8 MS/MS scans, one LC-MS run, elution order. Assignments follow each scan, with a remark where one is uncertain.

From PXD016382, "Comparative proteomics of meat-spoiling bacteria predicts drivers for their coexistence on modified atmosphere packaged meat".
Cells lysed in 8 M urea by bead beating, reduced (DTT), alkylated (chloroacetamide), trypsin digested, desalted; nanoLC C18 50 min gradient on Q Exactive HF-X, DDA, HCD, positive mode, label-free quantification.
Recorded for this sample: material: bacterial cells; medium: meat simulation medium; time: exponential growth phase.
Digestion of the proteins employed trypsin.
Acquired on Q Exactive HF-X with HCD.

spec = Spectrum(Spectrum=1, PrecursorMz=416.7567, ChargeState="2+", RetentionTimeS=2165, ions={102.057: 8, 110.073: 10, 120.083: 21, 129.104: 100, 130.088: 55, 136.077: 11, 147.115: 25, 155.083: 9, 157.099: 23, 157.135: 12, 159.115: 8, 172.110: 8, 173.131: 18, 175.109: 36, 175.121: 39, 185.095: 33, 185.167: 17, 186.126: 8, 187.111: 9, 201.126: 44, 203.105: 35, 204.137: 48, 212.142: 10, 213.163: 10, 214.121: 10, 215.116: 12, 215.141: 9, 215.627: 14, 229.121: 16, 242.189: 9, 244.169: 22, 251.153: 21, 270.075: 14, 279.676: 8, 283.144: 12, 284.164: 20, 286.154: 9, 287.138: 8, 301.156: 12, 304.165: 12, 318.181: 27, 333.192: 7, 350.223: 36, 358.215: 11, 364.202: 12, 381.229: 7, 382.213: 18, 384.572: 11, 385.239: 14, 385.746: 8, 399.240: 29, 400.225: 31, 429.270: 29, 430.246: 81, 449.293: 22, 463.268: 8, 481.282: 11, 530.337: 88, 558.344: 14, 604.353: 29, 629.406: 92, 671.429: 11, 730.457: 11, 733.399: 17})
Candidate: TTVLIER selected as M+1 (high, 99%)
Modifications: none; Theoretical neutral mass: 830.4862 Da; Bond coverage: 5 of 6
Peak annotations:
- y5, 629.406
- y4, 530.337
- y1, 175.121
- a2, 175.109
- b2, 203.105
- b2-H2O, 185.095
- y3-NH3, 400.225
- y3-H2O, 399.240
- b3-H2O, 284.164
- y2, 304.165
- y6, 730.457
- y2-H2O, 286.154
- E immonium, 102.057
- y2-NH3, 287.138

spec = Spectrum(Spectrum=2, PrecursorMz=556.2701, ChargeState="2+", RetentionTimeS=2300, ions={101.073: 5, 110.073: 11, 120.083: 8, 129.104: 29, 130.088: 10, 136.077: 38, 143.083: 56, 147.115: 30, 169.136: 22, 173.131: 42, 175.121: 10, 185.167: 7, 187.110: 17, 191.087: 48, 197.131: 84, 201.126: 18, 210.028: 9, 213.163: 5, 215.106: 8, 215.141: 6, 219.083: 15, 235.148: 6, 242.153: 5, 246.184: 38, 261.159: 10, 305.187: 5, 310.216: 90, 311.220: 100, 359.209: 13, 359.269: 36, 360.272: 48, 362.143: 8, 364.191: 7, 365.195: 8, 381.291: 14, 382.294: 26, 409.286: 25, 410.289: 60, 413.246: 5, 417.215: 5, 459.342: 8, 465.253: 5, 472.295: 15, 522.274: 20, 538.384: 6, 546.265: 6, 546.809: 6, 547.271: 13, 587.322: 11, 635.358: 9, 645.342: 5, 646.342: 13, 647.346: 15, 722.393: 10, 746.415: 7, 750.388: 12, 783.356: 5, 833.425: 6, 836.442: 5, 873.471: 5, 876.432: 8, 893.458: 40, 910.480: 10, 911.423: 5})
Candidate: SMGNSLGGFNK (high, 99%)
Modifications: none; Theoretical neutral mass: 1110.5128 Da; Bond coverage: 8 of 10
Peak annotations:
- a2, 191.087
- y9, 893.458
- y1, 147.115
- y1-H2O, 129.104
- y5, 522.274
- b2, 219.083
- precursor-H2O²⁺, 547.271
- y7, 722.393
- y1-NH3, 130.088
- y2, 261.159
- y6, 635.358
- y9-NH3, 876.432
- F immonium, 120.083
- y4, 465.253
- y8, 836.442

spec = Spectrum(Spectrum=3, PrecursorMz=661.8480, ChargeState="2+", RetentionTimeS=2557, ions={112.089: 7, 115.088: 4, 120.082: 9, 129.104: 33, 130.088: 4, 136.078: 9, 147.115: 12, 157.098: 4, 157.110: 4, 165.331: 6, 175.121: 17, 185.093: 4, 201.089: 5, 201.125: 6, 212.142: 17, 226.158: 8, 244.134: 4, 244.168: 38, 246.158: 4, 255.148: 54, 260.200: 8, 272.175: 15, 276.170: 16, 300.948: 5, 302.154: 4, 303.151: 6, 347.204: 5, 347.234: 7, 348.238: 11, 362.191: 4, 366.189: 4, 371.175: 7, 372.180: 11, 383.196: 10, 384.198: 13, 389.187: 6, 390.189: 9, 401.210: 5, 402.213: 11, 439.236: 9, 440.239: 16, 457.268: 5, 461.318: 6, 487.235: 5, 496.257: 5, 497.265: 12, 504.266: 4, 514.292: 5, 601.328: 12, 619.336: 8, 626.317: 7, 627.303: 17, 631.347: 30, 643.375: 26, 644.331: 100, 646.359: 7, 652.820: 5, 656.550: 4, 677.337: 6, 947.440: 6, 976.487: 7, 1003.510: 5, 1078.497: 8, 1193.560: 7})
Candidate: YRIEDALN(deam)ATR (low, 55%)
Peak annotations:
- y1, 175.121
- y2, 276.170
- Y immonium, 136.078
- b8, 976.487
- R-NH3 immonium, 112.089
- y6, 646.359
- b5, 677.337
- b2-NH3, 303.151
- y3, 347.204
- y9, 1003.510
- y1-H2O, 157.110

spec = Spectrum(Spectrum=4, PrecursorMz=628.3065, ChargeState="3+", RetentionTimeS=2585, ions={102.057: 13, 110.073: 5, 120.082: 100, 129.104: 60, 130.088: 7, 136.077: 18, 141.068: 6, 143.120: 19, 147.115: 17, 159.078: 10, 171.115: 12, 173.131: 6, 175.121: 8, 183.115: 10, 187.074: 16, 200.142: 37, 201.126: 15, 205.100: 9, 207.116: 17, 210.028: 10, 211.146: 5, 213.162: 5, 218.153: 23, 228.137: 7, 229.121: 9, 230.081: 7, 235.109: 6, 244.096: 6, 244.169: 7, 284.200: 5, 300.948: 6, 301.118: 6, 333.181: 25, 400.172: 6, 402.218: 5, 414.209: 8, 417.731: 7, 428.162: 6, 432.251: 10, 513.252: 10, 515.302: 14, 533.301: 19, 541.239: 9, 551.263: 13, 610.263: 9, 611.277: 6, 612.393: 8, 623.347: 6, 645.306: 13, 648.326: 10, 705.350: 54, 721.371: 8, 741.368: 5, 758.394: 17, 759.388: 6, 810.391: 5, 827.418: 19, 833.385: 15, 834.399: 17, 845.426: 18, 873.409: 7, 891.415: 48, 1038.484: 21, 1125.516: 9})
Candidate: KAW(ox)ENLSFGEGDTVDAK (fairly high, 90%)
Modifications: oxidation on W3; Theoretical neutral mass: 1881.8745 Da; Bond coverage: 14 of 16; Organism: Leuconostoc gelidum
Peak annotations:
- F immonium, 120.082
- y1-H2O, 129.104
- y7, 705.350
- y9, 891.415
- b2, 200.142
- y3, 333.181
- y2, 218.153
- y10, 1038.484
- y5, 533.301
- b7-H2O, 827.418
- b7, 845.426
- y1, 147.115
- internal-SF-CO, 207.116
- y8, 834.399
- b6, 758.394
- internal-GE, 187.074
- y2-NH3, 201.126
- b15²⁺, 833.385
- E immonium, 102.057
- b5, 645.306
- y6, 648.326
- b4-H2O, 513.252
- b2-NH3, 183.115
- internal-GE-CO, 159.078
- y4, 432.251
- y11, 1125.516
- internal-FG, 205.100
- b7-H2O²⁺, 414.209
- internal-NL, 228.137
- y1-NH3, 130.088
- y9-H2O, 873.409
- internal-SF, 235.109
- internal-EN, 244.096
- b6-NH3, 741.368
- b3, 402.218

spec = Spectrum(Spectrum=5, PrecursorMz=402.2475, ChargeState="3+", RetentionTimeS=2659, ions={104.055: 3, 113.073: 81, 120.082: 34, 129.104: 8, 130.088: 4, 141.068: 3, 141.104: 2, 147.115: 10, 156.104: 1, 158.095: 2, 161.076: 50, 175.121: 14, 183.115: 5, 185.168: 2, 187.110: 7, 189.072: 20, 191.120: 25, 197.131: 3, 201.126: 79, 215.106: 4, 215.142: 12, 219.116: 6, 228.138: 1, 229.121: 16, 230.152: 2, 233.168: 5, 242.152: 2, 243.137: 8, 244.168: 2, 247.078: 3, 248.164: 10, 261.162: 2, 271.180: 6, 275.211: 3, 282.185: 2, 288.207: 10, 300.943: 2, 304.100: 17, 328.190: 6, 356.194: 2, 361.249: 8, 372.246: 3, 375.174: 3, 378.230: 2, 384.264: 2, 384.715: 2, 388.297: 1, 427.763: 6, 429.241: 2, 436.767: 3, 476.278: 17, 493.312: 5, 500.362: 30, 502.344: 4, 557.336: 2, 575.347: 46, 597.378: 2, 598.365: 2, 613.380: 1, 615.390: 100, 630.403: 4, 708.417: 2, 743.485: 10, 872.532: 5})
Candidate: AFLELQNIKK selected as M+1 (high, 99%)
Modifications: none; Theoretical neutral mass: 1202.7023 Da; Bond coverage: 8 of 9
Peak annotations:
- F immonium, 120.082
- a2, 191.120
- y6, 743.485
- y1, 147.115
- y1-H2O, 129.104
- y7-H2O²⁺, 427.763
- b2, 219.116
- y8²⁺, 493.312
- y7, 872.532
- y5, 630.403
- y1-NH3, 130.088
- y4, 502.344
- y7²⁺, 436.767
- y2, 275.211
- y6²⁺, 372.246
- y5-NH3, 613.380
- y3, 388.297

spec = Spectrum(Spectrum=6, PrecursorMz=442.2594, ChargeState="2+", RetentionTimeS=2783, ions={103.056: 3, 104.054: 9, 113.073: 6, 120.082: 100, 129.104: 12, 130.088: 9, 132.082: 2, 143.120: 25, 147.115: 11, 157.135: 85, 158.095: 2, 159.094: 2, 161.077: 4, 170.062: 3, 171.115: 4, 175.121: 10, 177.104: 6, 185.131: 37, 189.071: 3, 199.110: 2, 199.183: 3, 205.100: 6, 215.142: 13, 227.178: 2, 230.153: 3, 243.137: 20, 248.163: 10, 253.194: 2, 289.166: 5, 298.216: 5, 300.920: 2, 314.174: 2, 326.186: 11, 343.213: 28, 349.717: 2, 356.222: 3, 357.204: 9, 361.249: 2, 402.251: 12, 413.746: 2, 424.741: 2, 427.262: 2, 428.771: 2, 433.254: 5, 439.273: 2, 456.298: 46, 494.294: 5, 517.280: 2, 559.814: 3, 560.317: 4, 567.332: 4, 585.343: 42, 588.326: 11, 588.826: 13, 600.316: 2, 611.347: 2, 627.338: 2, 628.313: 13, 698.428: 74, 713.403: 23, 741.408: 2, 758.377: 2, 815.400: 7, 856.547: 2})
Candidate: GILT(-h2o)DLGGR (very low, 35%)
Peak annotations:
- a2, 143.120
- y7, 713.403
- y4, 402.251
- y1, 175.121
- y7²⁺, 357.204
- y3, 289.166
- precursor-H2O²⁺, 433.254
- b2, 171.115
- y1-NH3, 158.095
- y6, 600.316
- y8²⁺, 413.746
- y5, 517.280

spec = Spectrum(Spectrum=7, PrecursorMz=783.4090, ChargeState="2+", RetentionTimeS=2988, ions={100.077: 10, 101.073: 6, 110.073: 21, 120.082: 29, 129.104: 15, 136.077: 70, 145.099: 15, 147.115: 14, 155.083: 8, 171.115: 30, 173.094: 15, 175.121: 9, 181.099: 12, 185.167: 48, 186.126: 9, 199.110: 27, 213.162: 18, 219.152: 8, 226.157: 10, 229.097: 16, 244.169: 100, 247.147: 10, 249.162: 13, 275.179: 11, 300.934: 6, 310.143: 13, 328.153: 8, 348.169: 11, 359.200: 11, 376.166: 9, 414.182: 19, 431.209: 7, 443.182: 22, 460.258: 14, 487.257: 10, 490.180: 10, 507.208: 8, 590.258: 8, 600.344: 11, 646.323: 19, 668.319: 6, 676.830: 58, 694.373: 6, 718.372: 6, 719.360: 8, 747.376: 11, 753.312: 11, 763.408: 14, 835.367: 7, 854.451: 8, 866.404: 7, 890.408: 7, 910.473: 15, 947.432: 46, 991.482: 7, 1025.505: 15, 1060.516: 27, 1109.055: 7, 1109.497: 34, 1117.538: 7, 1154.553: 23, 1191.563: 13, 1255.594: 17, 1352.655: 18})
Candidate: LVPTEDFYIQDPK selected as M+1 (high, 99%)
Modifications: none; Theoretical neutral mass: 1563.7821 Da; Bond coverage: 11 of 12; Organism: Leuconostoc gelidum
Peak annotations:
- y2, 244.169
- Y immonium, 136.077
- y11²⁺, 676.830
- a2, 185.167
- internal-PT-CO, 171.115
- F immonium, 120.082
- internal-PT, 199.110
- y9, 1154.553
- internal-PTED, 443.182
- b2, 213.162
- y11, 1352.655
- y10, 1255.594
- y7, 910.473
- y8, 1025.505
- y1-H2O, 129.104
- y6, 763.408
- y1, 147.115
- internal-PTE-H2O, 310.143
- internal-PT-H2O, 181.099
- y3, 359.200
- y5, 600.344
- y2-H2O, 226.157
- y4, 487.257
- internal-PTE, 328.153
- y11-NH3²⁺, 668.319
- Q immonium, 101.073

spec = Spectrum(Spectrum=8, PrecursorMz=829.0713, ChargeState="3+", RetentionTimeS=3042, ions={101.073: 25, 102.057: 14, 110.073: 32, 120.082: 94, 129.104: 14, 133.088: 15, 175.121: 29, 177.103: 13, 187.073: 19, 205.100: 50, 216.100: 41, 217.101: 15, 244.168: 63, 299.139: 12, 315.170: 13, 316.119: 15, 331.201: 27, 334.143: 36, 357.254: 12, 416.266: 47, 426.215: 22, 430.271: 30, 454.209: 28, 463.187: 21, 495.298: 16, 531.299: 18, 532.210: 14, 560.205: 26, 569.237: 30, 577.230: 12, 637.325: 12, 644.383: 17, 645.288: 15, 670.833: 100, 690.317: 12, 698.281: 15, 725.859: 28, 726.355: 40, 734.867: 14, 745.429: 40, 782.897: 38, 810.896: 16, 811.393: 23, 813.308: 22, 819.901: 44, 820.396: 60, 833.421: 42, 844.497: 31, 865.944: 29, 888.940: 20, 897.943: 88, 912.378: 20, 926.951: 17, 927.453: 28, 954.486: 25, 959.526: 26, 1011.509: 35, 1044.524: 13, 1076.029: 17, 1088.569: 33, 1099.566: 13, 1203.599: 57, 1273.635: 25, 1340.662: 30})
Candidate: FGEENIETPIDRIDYM(ox)DVSPK selected as M+1 (high, 98%)
Modifications: oxidation on M16; Theoretical neutral mass: 2483.1526 Da; Bond coverage: 10 of 20
Peak annotations:
- F immonium, 120.082
- y15²⁺, 897.943
- y2, 244.168
- b2, 205.100
- y14²⁺, 833.421
- y12-NH3²⁺ iso1, 726.355
- y13²⁺, 782.897
- b3, 334.143
- y17²⁺, 1011.509
- y4, 430.271
- y15-CH4SO²⁺, 865.944
- y12-NH3²⁺, 725.859
- y3, 331.201
- b5-NH3, 560.205
- y16²⁺, 954.486
- b4, 463.187
- y15-H2O²⁺, 888.940
- y18²⁺, 1076.029
- internal-GEE, 316.119
- y1-H2O, 129.104
- E immonium, 102.057
- a2, 177.103
- b6, 690.317
- b5, 577.230